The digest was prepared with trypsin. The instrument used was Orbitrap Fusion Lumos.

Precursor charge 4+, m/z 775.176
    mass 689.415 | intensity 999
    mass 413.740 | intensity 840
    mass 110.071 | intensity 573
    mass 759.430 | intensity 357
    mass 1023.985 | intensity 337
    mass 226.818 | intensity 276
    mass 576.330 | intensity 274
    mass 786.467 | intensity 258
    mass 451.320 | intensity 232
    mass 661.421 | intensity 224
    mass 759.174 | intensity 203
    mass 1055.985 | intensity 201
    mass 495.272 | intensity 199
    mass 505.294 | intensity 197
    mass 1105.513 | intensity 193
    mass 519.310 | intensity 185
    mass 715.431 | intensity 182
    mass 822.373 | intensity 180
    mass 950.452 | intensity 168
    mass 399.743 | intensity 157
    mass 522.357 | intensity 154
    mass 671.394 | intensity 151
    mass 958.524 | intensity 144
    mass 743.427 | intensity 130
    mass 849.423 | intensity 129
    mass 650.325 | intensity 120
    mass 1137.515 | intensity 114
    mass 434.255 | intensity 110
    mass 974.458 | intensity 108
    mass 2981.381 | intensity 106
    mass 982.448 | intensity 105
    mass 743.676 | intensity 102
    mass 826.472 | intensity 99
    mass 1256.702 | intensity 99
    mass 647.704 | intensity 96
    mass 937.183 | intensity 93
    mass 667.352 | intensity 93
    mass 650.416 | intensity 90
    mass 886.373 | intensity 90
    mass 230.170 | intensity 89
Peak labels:
y1 +K(tmtpro) 451.320
y2 +A 522.357
y3 +Q 650.416
b1 +(tmtpro)-E 434.255
b2 +A 505.294
b4 +PL 715.431
b5 +A 786.467
b9 1256.702
b12(3+) +HDK(tmtpro) 647.704
p-CH4SO(4+) 759.174
Imm-H 110.071
p-CH4SO(4+)+i 759.430
Rank 1: (tmtpro)-EAPLAIELDHDK(tmtpro)VM(ox)NM(ox)QAK(tmtpro) 0.99
Elemental formula: C116[13C]21H228N28[15N]6O41S2; Intensity explained: 30%; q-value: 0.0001
Likely also present: (tmtpro)-VDGLHYFSDNK(tmtpro)DVDGDQTYM(ox)R, charge 4, m/z 775.63; its peaks: b2 519.310, b3 576.330, b4 689.415, b5 826.472, y7 886.373